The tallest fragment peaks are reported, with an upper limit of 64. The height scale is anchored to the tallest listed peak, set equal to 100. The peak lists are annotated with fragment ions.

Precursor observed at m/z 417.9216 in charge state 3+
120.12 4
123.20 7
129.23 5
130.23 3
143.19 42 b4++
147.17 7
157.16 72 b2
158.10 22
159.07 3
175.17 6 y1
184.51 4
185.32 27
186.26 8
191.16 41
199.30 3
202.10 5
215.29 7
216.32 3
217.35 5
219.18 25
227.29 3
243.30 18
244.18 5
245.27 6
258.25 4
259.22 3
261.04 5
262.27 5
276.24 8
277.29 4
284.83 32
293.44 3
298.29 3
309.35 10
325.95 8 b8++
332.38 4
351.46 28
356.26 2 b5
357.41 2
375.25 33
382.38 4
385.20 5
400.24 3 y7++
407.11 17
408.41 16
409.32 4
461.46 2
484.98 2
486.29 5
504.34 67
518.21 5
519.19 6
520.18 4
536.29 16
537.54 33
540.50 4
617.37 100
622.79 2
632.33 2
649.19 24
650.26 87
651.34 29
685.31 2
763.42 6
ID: GVAGAPPTVTLLR
Estimated confidence: 0.45
Alternatives: FLLYLQVISR 0.15; none of these 0.40
More than one peptide fits the precursor and some of the fragments.
Observed mass: 1250.743 Da

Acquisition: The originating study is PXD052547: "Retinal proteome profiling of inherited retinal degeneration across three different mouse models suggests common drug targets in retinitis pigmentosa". In terms of species, the sample is from Mus musculus. Experimental condition: material: retina; genotype: RhoP23H/WT heterozygous; health: retinitis pigmentosa model (autosomal dominant). Proteins were proteolysed with trypsin. Fragmentation was carried out by HCD, with Orbitrap Fusion Lumos as the instrument. Fragment masses are of low resolution, good to about 0.5 m/z.